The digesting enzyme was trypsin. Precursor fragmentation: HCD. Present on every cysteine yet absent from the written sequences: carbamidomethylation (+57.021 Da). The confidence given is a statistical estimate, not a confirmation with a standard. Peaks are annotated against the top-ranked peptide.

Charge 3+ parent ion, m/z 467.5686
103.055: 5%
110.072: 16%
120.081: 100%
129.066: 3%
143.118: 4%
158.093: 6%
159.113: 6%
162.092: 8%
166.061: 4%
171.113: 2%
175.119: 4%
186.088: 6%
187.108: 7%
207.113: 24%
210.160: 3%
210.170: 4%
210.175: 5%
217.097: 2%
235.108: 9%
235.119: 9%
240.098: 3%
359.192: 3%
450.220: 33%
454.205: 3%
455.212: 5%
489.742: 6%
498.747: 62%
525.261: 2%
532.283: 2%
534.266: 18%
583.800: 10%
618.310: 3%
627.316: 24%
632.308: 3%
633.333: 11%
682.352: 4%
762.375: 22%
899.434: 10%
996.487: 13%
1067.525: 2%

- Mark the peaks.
  y1 +R 175.119; y4 +QTQ 532.283; y5 +T 633.333; y6 +E 762.375; y7 +H 899.434; y7^2 450.220; y8 +P 996.487; y8^2 498.747; y9 +A 1067.525; y9^2 534.266; y10^2 +V 583.800; y11^2 +S 627.316; b2 +FS 235.108; y1-NH3 158.093; y8-H2O^2 489.742; y9-H2O^2 525.261; y11-H2O^2 618.310; b2-H2O 217.097; a2 207.113; internal-VA-CO 143.118; internal-SV-CO 159.113; internal-VA 171.113; internal-SV 187.108; internal-PH 235.119; imm(H) 110.072; imm(F) 120.081

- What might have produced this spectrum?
  FSVAPHETQTQR
Match probability: 0.99
Close rivals: none found